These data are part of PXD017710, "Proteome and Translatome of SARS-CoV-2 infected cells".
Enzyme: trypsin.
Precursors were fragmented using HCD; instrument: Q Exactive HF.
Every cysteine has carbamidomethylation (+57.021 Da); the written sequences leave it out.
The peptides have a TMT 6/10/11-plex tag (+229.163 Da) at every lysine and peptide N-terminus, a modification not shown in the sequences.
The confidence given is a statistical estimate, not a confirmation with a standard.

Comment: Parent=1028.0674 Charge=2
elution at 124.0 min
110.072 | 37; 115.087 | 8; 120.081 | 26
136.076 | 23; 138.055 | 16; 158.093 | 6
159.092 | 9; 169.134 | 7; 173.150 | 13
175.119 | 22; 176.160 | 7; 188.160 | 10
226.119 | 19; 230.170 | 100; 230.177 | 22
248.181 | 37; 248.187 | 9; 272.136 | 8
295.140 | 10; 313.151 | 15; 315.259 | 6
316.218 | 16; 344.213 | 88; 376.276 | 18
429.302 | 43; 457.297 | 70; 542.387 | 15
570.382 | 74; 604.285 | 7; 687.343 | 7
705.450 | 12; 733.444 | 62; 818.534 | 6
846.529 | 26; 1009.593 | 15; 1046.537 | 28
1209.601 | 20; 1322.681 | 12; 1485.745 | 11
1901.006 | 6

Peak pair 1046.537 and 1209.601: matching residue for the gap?
The separation is 163.064, consistent with tyrosine (Y) at residue mass 163.063.

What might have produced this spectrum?
1) NLLYIYPQSLNFANR (99%)

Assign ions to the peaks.
imm F (120.081), imm Y (136.076), y1-NH3 (158.093), y1 (175.119), int. PQ (226.119), intact tag (230.170), y2-NH3 (272.136), int. PQS-H2O (295.140), int. PQS (313.151), a1 (316.218), b1 (344.213), a2 (429.302), b2 (457.297), a3 (542.387), b3 (570.382), y5-NH3 (604.285), int. PQSLNF (687.343), a4 (705.450), b4 (733.444), a5 (818.534), b5 (846.529), b6 (1009.593), y9 (1046.537), y10 (1209.601), y11 (1322.681), y12 (1485.745)

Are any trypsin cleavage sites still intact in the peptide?
None present.